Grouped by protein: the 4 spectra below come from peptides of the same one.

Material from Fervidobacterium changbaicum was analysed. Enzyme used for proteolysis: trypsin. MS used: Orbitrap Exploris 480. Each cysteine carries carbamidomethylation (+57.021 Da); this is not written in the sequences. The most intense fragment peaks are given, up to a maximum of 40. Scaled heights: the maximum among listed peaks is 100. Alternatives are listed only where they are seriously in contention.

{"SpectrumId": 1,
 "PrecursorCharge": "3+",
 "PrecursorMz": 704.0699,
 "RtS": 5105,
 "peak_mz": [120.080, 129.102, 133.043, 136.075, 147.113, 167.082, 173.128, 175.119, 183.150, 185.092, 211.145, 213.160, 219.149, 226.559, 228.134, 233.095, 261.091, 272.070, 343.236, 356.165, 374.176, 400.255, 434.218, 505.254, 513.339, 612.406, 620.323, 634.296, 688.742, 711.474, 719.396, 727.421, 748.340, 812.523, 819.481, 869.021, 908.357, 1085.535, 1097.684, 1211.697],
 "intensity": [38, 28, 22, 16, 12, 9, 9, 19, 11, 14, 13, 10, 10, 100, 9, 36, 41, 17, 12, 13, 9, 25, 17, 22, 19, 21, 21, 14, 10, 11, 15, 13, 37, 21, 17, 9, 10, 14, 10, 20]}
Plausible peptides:
#1 EMLVAINKDGNLTVVLGPVK, very strong
Identified fragments: 147.113 is y1 | 343.236 is y3 | 400.255 is y4 | 513.339 is y5 | 612.406 is y6 | 711.474 is y7 | 812.523 is y8 | 1211.697 is y12 | 727.421 is y14(2+) | 819.481 is y16(2+) | 869.021 is y17(2+) | 261.091 is b2 | 374.176 is b3 | 129.102 is y1-18 | 356.165 is b3-18 | 233.095 is a2

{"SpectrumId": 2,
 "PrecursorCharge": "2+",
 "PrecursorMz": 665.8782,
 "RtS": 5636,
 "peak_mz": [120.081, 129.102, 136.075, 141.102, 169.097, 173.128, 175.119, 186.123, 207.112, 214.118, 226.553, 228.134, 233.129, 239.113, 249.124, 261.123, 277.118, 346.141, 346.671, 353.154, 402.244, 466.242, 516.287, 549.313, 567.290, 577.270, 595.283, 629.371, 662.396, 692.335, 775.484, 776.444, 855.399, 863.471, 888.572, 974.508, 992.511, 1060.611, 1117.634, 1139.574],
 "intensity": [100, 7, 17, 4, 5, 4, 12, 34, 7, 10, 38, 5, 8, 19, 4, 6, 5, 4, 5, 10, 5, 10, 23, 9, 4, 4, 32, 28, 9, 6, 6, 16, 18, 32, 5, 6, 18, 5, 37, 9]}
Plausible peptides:
#1 NVGGDLLIFINR, very strong
Identified fragments: 175.119 is y1 | 402.244 is y3 | 549.313 is y4 | 662.396 is y5 | 775.484 is y6 | 888.572 is y7 | 1060.611 is y9 | 1117.634 is y10 | 214.118 is b2 | 186.123 is a2 | 120.081 is imm. F
Probable second peptide in the scan: THNLEPYFESFINNLR, charge 3, m/z 665.33; its peaks: 239.113 is b2 | 353.154 is b3 | 466.242 is b4 | 516.287 is y4 | 595.283 is b5 | 629.371 is y5 | 692.335 is b6 | 776.444 is y6 | 855.399 is b7 | 863.471 is y7 | 992.511 is y8

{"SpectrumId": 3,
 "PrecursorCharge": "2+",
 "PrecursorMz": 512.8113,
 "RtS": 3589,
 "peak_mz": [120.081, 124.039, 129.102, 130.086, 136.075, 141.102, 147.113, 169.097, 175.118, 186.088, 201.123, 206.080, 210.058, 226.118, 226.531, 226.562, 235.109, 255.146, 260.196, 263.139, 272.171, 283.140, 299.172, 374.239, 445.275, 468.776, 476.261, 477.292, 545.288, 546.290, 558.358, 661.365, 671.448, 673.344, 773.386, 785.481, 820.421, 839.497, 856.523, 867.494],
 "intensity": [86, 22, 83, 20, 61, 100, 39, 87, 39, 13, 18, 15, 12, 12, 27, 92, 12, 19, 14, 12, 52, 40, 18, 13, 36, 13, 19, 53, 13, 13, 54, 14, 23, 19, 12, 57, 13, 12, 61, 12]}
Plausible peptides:
#1 APANLLANLK, very strong
Identified fragments: 147.113 is y1 | 260.196 is y2 | 374.239 is y3 | 445.275 is y4 | 558.358 is y5 | 671.448 is y6 | 785.481 is y7 | 856.523 is y8 | 477.292 is y9(2+) | 169.097 is b2 | 129.102 is y1-18 | 130.086 is y1-17 | 839.497 is y8-17 | 468.776 is y9-17(2+) | 141.102 is a2 | 186.088 is int(AN) | 283.140 is int(PAN) | 299.172 is int(ANL)

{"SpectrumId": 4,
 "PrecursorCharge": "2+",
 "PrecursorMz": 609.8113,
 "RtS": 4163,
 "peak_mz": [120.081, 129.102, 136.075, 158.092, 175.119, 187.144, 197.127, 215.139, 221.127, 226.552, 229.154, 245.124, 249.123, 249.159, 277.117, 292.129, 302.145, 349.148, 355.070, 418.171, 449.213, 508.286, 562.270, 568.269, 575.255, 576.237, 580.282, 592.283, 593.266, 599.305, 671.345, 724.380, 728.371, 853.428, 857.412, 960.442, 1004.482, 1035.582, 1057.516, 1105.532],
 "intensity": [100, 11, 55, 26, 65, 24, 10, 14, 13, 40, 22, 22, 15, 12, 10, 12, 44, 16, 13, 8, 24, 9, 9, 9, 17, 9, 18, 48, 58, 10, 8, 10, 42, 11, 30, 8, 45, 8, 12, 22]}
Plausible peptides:
#1 ITFEGYGYIR, very strong
Identified fragments: 175.119 is y1 | 508.286 is y4 | 671.345 is y5 | 728.371 is y6 | 857.412 is y7 | 1004.482 is y8 | 1105.532 is y9 | 215.139 is b2 | 158.092 is y1-17 | 197.127 is b2-18 | 187.144 is a2 | 221.127 is int(TF-28) | 249.123 is int(TF) | 277.117 is int(FE) | 120.081 is imm. F | 136.075 is imm. Y

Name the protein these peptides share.
Type II and III secretion system protein (CBS1_02350, A0ABX5QUK4).

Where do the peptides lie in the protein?
EMLVAINKDGNLTVVLGPVK (91-110), APANLLANLK (150-159), ITFEGYGYIR (174-183), NVGGDLLIFINR (222-233).

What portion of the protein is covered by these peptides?
Residues covered: 52; residues in the protein: 414; coverage: 13%.